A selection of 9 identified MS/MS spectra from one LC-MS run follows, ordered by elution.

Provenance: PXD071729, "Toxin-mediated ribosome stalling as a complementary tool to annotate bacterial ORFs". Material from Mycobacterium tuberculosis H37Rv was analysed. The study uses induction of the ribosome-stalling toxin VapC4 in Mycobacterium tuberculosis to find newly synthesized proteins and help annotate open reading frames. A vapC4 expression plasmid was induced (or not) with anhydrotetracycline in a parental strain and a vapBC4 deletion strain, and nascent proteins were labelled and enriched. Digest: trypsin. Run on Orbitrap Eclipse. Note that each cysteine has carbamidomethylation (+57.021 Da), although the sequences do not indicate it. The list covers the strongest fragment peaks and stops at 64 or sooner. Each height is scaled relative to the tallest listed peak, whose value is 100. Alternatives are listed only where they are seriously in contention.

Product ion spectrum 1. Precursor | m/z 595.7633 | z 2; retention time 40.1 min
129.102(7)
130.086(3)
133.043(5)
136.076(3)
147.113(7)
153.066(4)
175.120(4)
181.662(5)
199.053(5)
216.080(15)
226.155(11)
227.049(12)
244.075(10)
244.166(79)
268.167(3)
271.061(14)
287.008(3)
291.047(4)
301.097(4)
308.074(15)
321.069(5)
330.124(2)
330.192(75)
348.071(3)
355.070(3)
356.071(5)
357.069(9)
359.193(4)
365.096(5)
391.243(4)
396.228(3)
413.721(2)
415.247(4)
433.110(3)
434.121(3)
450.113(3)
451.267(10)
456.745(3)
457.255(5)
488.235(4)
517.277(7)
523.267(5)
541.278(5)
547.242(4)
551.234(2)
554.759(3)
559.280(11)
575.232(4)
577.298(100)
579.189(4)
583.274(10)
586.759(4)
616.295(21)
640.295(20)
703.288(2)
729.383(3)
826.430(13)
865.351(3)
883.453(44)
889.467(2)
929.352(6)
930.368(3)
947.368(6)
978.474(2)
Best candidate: CM[+15.9949]GPLGAEDPK (0.99)
Modifications: oxidation on M2
Calculated mass: 1189.5107 Da
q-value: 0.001
Observed mass: 1189.512 Da
Fragment annotation: {"129.102": "y1-H2O", "130.086": "y1-NH3", "133.043": "a1", "147.113": "y1", "226.155": "y2-H2O", "244.075": "b2-CH4SO", "244.166": "y2", "268.167": "GPL internal", "301.097": "b3-CH4SO", "308.074": "b2", "359.193": "y3", "365.096": "b3", "413.721": "y8(2+)", "488.235": "y4", "547.242": "a5", "559.280": "y5", "575.232": "b5", "583.274": "PLGAED internal", "586.759": "precursor-H2O(2+)", "616.295": "y6", "703.288": "b7", "729.383": "y7", "826.430": "y8", "883.453": "y9", "929.352": "b9-H2O", "947.368": "b9"}

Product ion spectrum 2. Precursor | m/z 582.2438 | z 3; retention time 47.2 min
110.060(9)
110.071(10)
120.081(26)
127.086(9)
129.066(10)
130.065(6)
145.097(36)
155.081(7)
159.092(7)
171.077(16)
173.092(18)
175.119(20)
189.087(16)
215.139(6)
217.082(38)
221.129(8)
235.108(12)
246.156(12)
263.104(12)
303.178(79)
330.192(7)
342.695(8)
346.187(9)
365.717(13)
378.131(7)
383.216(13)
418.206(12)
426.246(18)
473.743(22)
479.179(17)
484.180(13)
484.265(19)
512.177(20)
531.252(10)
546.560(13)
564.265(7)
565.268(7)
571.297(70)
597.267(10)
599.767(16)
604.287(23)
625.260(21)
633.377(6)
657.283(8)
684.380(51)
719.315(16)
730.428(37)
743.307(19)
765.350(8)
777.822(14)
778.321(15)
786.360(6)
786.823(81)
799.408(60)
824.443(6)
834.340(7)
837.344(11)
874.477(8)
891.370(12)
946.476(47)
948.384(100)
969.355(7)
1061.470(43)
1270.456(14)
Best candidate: ATSGDN[+0.9840]HLGGDDWDQR (0.98)
Modifications: deamidation on N6
Calculated mass: 1743.7085 Da
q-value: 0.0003
Observed mass: 1743.710 Da
Fragment annotation: {"110.071": "immonium H", "145.097": "a2", "155.081": "b2-H2O", "159.092": "immonium W", "171.077": "TS-H2O internal", "173.092": "b2", "175.119": "y1", "189.087": "TS internal", "303.178": "y2", "418.206": "y3", "599.767": "y10(2+)", "604.287": "y4", "657.283": "y11(2+)", "719.315": "y5", "743.307": "y13(2+)", "777.822": "y14-H2O(2+)", "778.321": "y14-H2O(2+)+i", "786.823": "y14(2+)", "834.340": "y6", "837.344": "y15(2+)", "891.370": "y7", "948.384": "y8", "1061.470": "y9"}

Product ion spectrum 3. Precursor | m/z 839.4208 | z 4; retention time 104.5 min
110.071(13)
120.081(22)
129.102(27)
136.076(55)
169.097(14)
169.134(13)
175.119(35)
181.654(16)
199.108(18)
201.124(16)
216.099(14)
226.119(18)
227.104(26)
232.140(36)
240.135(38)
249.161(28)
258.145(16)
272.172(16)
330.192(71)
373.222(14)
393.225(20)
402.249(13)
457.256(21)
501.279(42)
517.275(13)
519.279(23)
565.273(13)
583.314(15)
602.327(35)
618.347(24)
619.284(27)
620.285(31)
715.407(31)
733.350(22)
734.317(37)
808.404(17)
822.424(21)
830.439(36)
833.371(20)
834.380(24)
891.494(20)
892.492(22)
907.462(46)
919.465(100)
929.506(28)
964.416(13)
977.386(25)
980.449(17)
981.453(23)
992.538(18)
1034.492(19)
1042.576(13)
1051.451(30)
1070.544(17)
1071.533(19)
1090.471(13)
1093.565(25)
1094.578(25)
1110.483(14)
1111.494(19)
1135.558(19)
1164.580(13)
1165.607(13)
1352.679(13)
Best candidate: SQLGDHVAVYLDAGPSEQQAGSTIVDLTGATPR picked at isotope +1 (0.85)
Modifications: none
Calculated mass: 3352.6535 Da
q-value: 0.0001
Observed mass: 3353.654 Da (M+1 peak)
Fragment annotation: {"110.071": "immonium H", "136.076": "immonium Y", "175.119": "y1", "216.099": "b2", "226.119": "AGP internal", "272.172": "y2", "373.222": "y3", "501.279": "y5", "583.314": "b11-H2O(2+)", "602.327": "y6", "620.285": "b6-H2O", "715.407": "y7", "808.404": "b8", "830.439": "y8", "907.462": "b9", "929.506": "y9", "1042.576": "y10", "1070.544": "b10", "1165.607": "b11-H2O"}

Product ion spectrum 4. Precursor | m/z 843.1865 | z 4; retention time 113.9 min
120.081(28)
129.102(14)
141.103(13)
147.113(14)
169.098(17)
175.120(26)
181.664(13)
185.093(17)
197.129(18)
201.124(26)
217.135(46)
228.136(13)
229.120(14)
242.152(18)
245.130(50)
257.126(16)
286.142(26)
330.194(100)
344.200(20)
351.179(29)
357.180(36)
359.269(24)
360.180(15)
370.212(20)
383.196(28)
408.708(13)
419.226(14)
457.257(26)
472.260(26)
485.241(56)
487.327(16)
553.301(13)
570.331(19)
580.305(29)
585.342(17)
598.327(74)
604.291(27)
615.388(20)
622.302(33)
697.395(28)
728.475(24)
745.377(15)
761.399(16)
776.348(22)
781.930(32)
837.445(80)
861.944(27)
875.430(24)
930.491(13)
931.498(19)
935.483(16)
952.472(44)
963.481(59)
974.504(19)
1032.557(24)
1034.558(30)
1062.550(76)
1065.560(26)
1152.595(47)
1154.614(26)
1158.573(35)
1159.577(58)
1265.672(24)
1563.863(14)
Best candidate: AAAHPSSPPFVPFVQLCPSLLSIDGPQHTAAR picked at isotope +1 (0.95)
Modifications: only the fixed ones
Calculated mass: 3367.7136 Da
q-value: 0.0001
Observed mass: 3368.717 Da (M+1 peak)
Fragment annotation: {"120.081": "immonium F", "175.120": "y1", "286.142": "IDG internal", "344.200": "PFV internal", "351.179": "b4", "360.180": "b8(2+)", "383.196": "IDGP internal", "408.708": "b9(2+)", "419.226": "y8(2+)", "472.260": "PFVQ internal", "580.305": "b12(2+)", "604.291": "b7-H2O", "622.302": "b7", "745.377": "PFVQLC internal", "781.930": "y15(2+)", "837.445": "y8", "861.944": "y16(2+)", "935.483": "a10", "952.472": "y9", "963.481": "b10", "974.504": "y27(3+)", "1034.558": "a11", "1062.550": "b11", "1065.560": "y10", "1152.595": "y11", "1265.672": "y12"}

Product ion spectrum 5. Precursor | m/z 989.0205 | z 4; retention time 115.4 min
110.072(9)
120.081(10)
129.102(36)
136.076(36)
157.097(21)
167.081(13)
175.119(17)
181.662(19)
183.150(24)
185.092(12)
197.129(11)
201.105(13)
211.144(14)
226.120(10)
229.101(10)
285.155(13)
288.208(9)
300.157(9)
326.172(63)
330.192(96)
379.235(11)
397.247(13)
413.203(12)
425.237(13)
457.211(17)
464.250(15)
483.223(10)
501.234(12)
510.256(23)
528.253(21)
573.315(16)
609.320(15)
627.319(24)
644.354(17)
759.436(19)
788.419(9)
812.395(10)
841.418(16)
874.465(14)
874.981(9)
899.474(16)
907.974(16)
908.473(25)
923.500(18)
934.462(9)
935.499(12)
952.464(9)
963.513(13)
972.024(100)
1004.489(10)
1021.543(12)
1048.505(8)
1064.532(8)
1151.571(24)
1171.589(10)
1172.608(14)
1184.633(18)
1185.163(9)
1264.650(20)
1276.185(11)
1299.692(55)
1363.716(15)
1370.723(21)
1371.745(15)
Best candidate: GVQPMLDAVVDYLPSPLDVPPAIGHAPAKEDEEVVRK picked at isotope +1 (0.90)
Modifications: none
Calculated mass: 3951.0452 Da
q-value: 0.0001
Observed mass: 3952.053 Da (M+1 peak)
Fragment annotation: {"110.072": "immonium H", "129.102": "a2", "136.076": "immonium Y", "157.097": "b2", "285.155": "b3", "300.157": "LDA internal", "326.172": "PLD internal", "379.235": "PPAI internal", "413.203": "SPLD internal", "425.237": "PLDV internal", "457.211": "PMLD internal", "510.256": "PSPLD internal", "528.253": "PMLDA internal", "573.315": "PPAIGH internal", "627.319": "PMLDAV internal", "759.436": "y6", "812.395": "b8", "874.465": "y7", "874.981": "y16(2+)", "923.500": "y17(2+)", "963.513": "y18-NH3(2+)", "972.024": "y18(2+)", "1021.543": "y19(2+)", "1184.633": "y10-H2O", "1276.185": "y24(2+)", "1299.692": "y11", "1370.723": "y12"}

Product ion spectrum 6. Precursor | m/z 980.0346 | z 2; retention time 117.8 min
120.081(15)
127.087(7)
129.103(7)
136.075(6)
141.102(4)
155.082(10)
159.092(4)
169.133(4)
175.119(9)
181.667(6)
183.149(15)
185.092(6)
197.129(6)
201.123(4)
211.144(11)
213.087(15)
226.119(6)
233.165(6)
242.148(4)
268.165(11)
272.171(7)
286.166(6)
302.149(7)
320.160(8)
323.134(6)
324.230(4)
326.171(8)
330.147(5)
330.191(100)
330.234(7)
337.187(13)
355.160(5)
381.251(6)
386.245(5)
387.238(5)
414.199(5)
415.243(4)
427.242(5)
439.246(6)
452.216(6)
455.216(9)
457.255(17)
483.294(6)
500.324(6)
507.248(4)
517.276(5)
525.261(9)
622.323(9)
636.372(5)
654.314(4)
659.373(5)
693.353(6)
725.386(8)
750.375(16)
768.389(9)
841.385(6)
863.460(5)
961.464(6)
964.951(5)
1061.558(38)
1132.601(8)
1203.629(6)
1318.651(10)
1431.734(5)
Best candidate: LFGPLLDAAPTLGAGLDW[+3.9949]K (0.90)
Modifications: oxidation to kynurenine on W18
Calculated mass: 1958.0513 Da
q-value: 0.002
Observed mass: 1958.055 Da
Fragment annotation: {"120.081": "immonium F", "129.103": "y1-H2O", "159.092": "immonium W", "233.165": "a2", "242.148": "LGA internal", "268.165": "GPL internal", "302.149": "FGP internal", "320.160": "y2-NH3", "337.187": "y2", "355.160": "DAAP internal", "381.251": "GPLL internal", "452.216": "y3", "622.323": "y5", "693.353": "y6", "750.375": "y7", "863.460": "y8", "1061.558": "y10", "1132.601": "y11", "1203.629": "y12", "1318.651": "y13", "1431.734": "y14"}

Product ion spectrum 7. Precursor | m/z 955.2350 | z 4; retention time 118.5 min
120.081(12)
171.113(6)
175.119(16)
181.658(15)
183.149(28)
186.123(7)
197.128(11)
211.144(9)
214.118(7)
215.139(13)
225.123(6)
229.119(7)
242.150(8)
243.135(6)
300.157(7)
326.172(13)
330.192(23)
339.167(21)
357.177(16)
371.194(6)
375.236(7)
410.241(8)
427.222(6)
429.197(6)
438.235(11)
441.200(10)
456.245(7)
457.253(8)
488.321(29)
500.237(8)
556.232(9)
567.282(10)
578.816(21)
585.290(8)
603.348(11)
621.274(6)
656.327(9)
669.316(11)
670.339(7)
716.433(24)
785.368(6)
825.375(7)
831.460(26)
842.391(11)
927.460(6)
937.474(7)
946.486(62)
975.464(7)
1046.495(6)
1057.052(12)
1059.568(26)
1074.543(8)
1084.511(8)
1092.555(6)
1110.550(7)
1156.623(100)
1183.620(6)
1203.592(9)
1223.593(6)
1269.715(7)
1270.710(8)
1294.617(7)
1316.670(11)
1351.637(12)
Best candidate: ELNVEAEGIEIGPSPAEADHIASFALPIDDLDLTVR picked at isotope +1 (0.99)
Modifications: none
Calculated mass: 3815.9105 Da
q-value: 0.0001
Observed mass: 3816.911 Da (M+1 peak)
Fragment annotation: {"120.081": "immonium F", "171.113": "GI internal", "175.119": "y1", "183.149": "LP-CO internal", "186.123": "NV-CO internal", "211.144": "LP internal", "214.118": "NV internal", "215.139": "a2", "225.123": "b2-H2O", "229.119": "VE internal", "243.135": "b2", "300.157": "VEA internal", "326.172": "PID internal", "339.167": "b3-H2O", "357.177": "b3", "371.194": "AEGI internal", "375.236": "y3", "429.197": "VEAE internal", "438.235": "b4-H2O", "441.200": "PIDD internal", "456.245": "b4", "488.321": "y4", "567.282": "b5-H2O", "578.816": "y10(2+)", "585.290": "b5", "603.348": "y5", "656.327": "b6", "669.316": "PIDDLD internal", "716.433": "y6", "785.368": "b7", "831.460": "y7", "842.391": "b8", "946.486": "y8", "1059.568": "y9", "1084.511": "b10", "1156.623": "y10", "1269.715": "y11", "1270.710": "y11+i"}

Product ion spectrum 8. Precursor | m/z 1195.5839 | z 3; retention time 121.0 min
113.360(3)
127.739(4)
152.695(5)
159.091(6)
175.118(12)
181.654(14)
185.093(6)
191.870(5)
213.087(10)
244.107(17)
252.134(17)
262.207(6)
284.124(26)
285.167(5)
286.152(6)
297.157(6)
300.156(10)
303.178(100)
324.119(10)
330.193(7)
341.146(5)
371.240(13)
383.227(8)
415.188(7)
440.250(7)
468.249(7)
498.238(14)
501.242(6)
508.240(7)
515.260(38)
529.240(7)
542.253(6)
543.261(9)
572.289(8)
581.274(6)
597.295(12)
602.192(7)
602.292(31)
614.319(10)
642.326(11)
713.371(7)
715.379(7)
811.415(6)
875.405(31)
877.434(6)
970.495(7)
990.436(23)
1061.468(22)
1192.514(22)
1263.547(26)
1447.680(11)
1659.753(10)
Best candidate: GWIDAVASGLGSSPATIIVEPDALAMADCLSPDQR picked at isotope +1 (0.99)
Modifications: only the fixed ones
Calculated mass: 3582.7334 Da
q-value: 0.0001
Observed mass: 3583.730 Da (M+1 peak)
Fragment annotation: {"159.091": "immonium W", "175.118": "y1", "185.093": "SP internal", "213.087": "PD internal", "244.107": "b2", "284.124": "PDA internal", "285.167": "y2-H2O", "286.152": "y2-NH3", "300.156": "IDA internal", "303.178": "y2", "341.146": "PDQ internal", "383.227": "PATI internal", "468.249": "PDALA internal", "498.238": "y4-NH3", "515.260": "y4", "543.261": "b5", "602.292": "y5", "642.326": "b6", "713.371": "b7", "715.379": "y6", "875.405": "y7", "970.495": "b10", "990.436": "y8", "1061.468": "y9", "1192.514": "y10", "1263.547": "y11", "1447.680": "y13", "1659.753": "y15"}

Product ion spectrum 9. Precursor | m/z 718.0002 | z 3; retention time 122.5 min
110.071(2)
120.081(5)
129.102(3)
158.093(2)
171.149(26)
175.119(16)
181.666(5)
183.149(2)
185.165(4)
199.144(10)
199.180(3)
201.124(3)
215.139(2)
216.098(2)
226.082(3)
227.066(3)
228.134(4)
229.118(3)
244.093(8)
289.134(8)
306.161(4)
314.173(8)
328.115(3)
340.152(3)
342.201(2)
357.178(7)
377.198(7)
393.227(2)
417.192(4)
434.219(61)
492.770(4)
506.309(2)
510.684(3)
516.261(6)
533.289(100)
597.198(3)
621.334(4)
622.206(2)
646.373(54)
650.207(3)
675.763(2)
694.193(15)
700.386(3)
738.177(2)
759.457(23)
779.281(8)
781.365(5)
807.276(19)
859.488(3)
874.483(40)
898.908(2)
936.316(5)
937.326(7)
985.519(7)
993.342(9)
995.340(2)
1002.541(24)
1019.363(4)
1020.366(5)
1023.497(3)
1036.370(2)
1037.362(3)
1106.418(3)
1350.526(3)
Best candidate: VVDPDDIETLQDLIVGAMR plus an iron(III) ion in place of three protons (+52.911 Da), site not determined (0.90)
Observed mass: 2150.979 Da
Fragment annotation: {"158.093": "y1-NH3", "171.149": "a2", "175.119": "y1", "199.144": "b2", "201.124": "DI-CO internal", "215.139": "TL internal", "216.098": "QD-CO internal", "228.134": "VGA internal", "229.118": "DI internal", "244.093": "QD internal", "289.134": "y2-NH3", "306.161": "y2", "314.173": "b3", "342.201": "DLI internal", "357.178": "LQD internal", "377.198": "y3", "417.192": "y4-NH3", "434.219": "y4", "492.770": "y9-H2O(2+)", "516.261": "y5-NH3", "533.289": "y5", "646.373": "y6", "694.193": "b6", "759.457": "y7", "779.281": "a7", "807.276": "b7", "874.483": "y8", "936.316": "b8", "985.519": "y9-NH3", "1002.541": "y9", "1019.363": "b9-H2O", "1020.366": "b9-H2O+i", "1037.362": "b9"}